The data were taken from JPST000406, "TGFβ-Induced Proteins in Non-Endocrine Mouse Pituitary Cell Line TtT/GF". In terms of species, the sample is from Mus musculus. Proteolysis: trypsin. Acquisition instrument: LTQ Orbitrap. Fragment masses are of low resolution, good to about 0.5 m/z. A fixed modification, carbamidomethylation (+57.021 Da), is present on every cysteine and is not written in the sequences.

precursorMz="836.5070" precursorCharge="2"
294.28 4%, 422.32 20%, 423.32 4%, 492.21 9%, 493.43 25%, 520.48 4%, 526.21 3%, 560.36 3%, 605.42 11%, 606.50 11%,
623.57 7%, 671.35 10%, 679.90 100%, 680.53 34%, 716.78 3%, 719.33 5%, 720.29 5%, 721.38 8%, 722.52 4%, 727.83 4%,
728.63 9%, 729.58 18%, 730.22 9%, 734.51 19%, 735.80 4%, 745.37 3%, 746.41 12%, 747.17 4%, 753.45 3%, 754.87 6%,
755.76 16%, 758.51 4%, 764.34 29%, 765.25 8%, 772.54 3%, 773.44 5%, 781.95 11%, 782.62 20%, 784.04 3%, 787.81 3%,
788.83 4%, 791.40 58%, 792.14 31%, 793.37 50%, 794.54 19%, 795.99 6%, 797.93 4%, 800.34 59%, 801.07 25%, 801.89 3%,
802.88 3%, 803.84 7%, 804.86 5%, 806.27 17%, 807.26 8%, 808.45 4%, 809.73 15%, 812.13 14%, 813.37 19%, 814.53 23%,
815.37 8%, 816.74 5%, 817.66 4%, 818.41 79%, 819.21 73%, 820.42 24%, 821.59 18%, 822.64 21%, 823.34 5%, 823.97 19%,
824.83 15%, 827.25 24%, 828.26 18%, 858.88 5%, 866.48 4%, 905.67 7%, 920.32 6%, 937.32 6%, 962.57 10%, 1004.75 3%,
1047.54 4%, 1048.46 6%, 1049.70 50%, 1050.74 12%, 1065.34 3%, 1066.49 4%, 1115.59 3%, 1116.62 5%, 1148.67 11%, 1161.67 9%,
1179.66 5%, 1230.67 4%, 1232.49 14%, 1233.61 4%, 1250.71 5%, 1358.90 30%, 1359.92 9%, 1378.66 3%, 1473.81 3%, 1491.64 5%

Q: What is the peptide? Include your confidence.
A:
1) ITVPLVSEVQIAQLR(+6) - 99%

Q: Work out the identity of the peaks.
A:
* 294.28 = y2+
* 422.32 = y3+
* 423.32 = y3+ iso1
* 493.43 = y4+
* 605.42 = b6-H2O+
* 606.50 = y5+
* 623.57 = b6+
* 679.90 = y12++
* 729.58 = y13++
* 734.51 = y6+
* 962.57 = y8+
* 1049.70 = y9+
* 1050.74 = y9+ iso1
* 1148.67 = y10+
* 1161.67 = b11-H2O+
* 1179.66 = b11+
* 1250.71 = b12+
* 1358.90 = y12+
* 1359.92 = y12+ iso1

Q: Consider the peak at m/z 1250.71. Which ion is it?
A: Peak at m/z 1250.71, assigned b12+: the first 12 residues (ITVPLVSEVQIA), charge 1+.